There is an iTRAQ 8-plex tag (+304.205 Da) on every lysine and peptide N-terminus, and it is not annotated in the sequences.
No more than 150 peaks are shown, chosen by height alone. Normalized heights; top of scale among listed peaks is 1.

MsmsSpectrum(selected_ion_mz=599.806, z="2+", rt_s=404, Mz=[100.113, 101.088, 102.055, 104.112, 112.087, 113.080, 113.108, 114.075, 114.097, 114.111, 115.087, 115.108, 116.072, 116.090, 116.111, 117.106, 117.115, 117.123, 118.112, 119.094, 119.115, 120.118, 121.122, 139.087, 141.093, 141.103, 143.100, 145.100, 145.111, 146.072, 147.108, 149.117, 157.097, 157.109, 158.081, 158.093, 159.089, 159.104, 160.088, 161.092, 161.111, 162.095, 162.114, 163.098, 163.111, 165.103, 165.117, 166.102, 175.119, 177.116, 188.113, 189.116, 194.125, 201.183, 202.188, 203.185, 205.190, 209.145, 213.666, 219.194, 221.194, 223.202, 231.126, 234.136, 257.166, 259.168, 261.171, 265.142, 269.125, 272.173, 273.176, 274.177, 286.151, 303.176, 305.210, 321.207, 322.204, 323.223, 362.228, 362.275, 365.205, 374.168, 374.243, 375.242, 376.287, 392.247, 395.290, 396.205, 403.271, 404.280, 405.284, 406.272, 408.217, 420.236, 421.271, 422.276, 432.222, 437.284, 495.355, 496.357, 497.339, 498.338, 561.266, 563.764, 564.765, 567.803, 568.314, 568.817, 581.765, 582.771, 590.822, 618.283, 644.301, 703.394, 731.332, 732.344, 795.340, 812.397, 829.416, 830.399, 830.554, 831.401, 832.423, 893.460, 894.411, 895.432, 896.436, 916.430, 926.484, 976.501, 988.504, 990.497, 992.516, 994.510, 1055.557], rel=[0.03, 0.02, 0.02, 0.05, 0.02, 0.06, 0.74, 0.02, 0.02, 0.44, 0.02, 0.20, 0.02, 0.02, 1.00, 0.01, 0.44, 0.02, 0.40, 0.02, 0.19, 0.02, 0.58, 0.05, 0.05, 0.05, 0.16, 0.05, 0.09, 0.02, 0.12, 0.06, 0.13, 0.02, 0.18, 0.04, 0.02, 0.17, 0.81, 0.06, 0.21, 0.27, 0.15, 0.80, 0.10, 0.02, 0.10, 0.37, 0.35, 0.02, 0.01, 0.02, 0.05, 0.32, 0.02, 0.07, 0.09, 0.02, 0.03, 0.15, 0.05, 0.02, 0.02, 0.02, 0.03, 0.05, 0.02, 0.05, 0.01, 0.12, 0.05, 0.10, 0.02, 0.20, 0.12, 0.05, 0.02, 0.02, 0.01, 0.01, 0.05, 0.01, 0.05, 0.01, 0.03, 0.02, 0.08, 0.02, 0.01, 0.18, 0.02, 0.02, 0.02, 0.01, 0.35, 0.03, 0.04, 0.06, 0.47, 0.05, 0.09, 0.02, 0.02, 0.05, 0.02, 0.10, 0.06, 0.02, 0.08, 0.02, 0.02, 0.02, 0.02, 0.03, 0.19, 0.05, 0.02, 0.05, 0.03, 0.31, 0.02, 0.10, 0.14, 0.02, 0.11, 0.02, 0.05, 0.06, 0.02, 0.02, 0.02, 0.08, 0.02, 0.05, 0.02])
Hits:
1. VSM[Oxidation]EEQR [fairly high, 90%]
Molecular formula: C41[13C]7H83N14[15N]O18S
Explained intensity: 38%
Bond coverage: 5 of 6
Measured neutral mass: 1197.597 Da
Stretches of unproven order: S2-M3
Peak assignments: 175.12 is y1, 303.18 is y2, 432.22 is y3, 561.27 is y4, 795.34 is y6, 404.28 is b1, 896.44 is b5, 157.11 is y1-H2O, 158.09 is y1-NH3, 286.15 is y2-NH3, 644.30 is y5-CH4SO, 731.33 is y6-CH4SO, 703.39 is b4-CH4SO, 376.29 is a1, 102.06 is imm. E, 112.09 is imm. R-NH3, 113.11 is reporter, 114.11 is reporter, 115.11 is reporter, 116.11 is reporter, 117.11 is reporter, 117.12 is reporter, 118.11 is reporter, 119.12 is reporter, 120.12 is reporter, 121.12 is reporter, 405.28 is b1 isotope

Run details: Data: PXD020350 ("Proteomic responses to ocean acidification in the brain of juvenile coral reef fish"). The sample comes from Acanthochromis polyacanthus. Conditions of this sample: material: whole brain; time: juvenile, 5 weeks old; extract: protein, tryptic peptides, SCX fractionated; mixed channels: control and elevated CO2 (short-term, long-term, inter-generational) for sensitive and tolerant parental phenotypes. Protease used: trypsin. Measurements were performed with Q Exactive HF as the instrument.